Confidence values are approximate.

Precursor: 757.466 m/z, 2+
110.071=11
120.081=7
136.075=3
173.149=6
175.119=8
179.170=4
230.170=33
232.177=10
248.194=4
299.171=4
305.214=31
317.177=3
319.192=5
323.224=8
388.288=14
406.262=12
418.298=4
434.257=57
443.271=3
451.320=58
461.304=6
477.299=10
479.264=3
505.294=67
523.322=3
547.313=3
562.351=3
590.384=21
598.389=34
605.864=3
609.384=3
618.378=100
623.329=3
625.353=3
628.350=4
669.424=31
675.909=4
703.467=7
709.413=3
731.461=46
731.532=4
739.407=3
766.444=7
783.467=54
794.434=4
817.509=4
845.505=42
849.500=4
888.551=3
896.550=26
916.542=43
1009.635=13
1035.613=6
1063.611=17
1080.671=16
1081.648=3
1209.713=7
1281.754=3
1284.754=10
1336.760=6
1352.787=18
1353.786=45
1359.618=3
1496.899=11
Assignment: [TMTpro]-EALINAFK[TMTpro]
Reliability: almost certain, 99%
PTMs: a TMTpro tag on the N-terminus and a TMTpro tag on K8; Intensity explained: 72%; Protein: [Pyruvate dehydrogenase [acetyl-transferring]]-phosphatase 1, mitochondrial (Pdp1, Q3UV70); Location: 234-241; Taxon: Mus musculus; Observed mass: 1512.917 Da
Marked peaks:
b3: 618.378
b2: 505.294
y1: 451.320
b1: 434.257
y4: 783.467
b4: 731.461
b6: 916.542
b5: 845.505
y2: 598.389
cleaved tag: 305.214
y3: 669.424
y5: 896.550
a3: 590.384
b7: 1063.611
y7: 1080.671
y6: 1009.635
a1: 406.262
a2: 477.299
a4: 703.467
y4-NH3: 766.444
immonium F: 120.081
a7: 1035.613
int(INA): 299.171
a5: 817.509
a6: 888.551

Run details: Taxon: Mus musculus. Recorded for this sample: strain: C57BL/6J; genotype: wild type; mixed in run: ages 6, 15, 24 and 30 months. Digested with trypsin. Data were collected on Orbitrap Fusion Lumos.